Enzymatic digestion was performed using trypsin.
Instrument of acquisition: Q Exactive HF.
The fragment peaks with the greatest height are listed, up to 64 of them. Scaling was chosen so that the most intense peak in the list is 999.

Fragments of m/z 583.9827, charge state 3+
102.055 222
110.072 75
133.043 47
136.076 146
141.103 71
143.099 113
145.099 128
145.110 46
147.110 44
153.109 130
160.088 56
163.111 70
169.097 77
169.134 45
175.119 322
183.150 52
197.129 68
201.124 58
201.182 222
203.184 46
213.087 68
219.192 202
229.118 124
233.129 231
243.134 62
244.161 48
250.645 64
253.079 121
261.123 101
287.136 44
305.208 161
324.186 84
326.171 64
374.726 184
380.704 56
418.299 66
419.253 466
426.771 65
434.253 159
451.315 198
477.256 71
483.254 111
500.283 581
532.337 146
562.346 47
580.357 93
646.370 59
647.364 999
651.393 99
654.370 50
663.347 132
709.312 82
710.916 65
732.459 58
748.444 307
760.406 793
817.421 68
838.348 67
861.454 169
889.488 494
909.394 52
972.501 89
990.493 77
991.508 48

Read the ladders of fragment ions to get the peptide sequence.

Precursor: m/z 583.9827; charge: 3+; neutral mass: 1748.926 Da.

Series: y; read from: C-terminus; start: water plus a proton (19.018):
y1 175.119: +156.101 = R
y? 500.283: +325.164 = residues not identified by this step
y? 663.347: +163.064 = Y
y? 760.406: +97.059 = P
y? 861.454: +101.048 = T
y? 990.493: +129.039 = E
Remaining mass between the last y ion and MH+: 759.44 = residues not identified by this step

b ladder from the N-terminus, baseline proton = 1.007:
b1 419.253: +418.246 = N with the terminal +304.21
b2 532.337: +113.084 = L/I
b3 647.364: +115.027 = D
b5 889.488: +242.124 = a mass that would fit E + L/I

Joining the ladders at b 647.364 and y 990.493: 113.08 = L/I

Partial sequence: [iTRAQ8plex]-NLDLETPY[325.164]R. Any L could be I.

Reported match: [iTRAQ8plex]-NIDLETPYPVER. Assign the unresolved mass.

Gap 325.164 -> PVE (325.164)
Peptide mass: 1748.925 Da (calculated).

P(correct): 0.99
Assignments: 647.364 b3 | 760.406 y6 | 500.283 y4 | 889.488 b5 | 419.253 b1 | 175.119 y1 | 233.129 int(PY-CO) | 102.055 immonium E | 861.454 y7 | 532.337 b2 | 136.076 immonium Y | 663.347 y5 | 229.118 int(ID) | 483.254 y4-NH3 | 261.123 int(PY) | 990.493 y8 | 197.129 int(PV) | 326.171 int(PVE) | 250.645 y4²⁺ | 243.134 int(LE) | 201.124 int(ID-CO) | 380.704 y6²⁺ | 169.134 int(PV-CO) | 287.136 y2-NH3